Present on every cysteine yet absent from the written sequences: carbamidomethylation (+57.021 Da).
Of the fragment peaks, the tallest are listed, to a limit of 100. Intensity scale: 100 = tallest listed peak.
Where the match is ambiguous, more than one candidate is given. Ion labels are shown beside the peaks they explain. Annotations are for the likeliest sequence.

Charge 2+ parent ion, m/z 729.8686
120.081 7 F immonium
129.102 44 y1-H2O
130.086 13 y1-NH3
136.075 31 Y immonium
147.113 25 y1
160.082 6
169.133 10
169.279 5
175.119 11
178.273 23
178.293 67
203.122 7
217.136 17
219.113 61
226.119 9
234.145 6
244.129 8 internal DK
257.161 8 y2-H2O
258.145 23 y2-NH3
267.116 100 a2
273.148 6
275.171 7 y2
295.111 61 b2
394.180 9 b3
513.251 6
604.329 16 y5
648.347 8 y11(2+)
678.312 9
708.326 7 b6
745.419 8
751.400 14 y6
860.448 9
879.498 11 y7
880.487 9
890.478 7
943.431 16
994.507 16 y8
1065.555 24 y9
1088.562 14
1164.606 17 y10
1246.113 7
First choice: YMVADKFSELQK - near certain, 99%
Modified residues: none
Precursor mass error: +0.1 ppm
Cleavages seen: 9 of 11
Source protein: Serine/threonine-protein phosphatase 2A 65 kDa regulatory subunit A beta isoform (Ppp2r1b, Q7TNP2)
Position in protein: 273-284
Order not shown by the fragments: S8-L10

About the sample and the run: Species sampled: Mus musculus. Sample details: material: chromatoid body from testis; genotype: Smg6 germ-cell conditional knockout (Ngn3-Cre); extract: DDX4 immunoprecipitation (chromatoid body isolation). Digest: trypsin. The spectra come from LTQ Orbitrap Elite, and fragmentation was by HCD.